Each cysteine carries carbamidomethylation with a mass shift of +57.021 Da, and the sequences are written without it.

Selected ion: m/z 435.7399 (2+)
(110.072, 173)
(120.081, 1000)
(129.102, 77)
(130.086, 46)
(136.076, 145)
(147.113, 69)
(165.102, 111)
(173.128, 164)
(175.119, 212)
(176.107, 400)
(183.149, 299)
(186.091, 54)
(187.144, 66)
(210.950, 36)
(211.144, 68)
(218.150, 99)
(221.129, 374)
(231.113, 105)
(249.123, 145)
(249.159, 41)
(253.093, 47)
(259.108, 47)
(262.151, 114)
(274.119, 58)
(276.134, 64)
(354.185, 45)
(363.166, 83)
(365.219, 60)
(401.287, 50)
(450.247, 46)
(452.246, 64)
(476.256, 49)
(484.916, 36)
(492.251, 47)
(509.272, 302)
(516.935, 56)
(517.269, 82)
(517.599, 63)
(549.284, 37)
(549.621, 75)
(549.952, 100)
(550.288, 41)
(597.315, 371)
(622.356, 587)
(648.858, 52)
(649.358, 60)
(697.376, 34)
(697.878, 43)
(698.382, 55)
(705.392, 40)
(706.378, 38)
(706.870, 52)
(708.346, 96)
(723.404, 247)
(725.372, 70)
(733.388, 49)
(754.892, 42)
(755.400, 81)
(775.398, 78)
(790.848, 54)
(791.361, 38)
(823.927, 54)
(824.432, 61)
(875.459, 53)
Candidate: FTLGSFAK, confident
Calculated monoisotopic mass: 869.4647 Da; Error: +0.6 ppm; Explained intensity: 45%; Cleavages seen: 7 of 7; Protein's organism: Homo sapiens; Neutral mass: 869.465 Da
Identified fragments: [(147.113, "y1"), (218.150, "y2"), (365.219, "y3"), (452.246, "y4"), (509.272, "y5"), (622.356, "y6"), (723.404, "y7"), (249.123, "b2"), (129.102, "y1-H2O"), (130.086, "y1-NH3"), (492.251, "y5-NH3"), (705.392, "y7-H2O"), (706.378, "y7-NH3"), (231.113, "b2-H2O"), (221.129, "a2"), (363.166, "int(GSFA)"), (120.081, "Imm-F")]

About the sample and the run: The sample was prepared from Homo sapiens. Method used for fragmentation: HCD.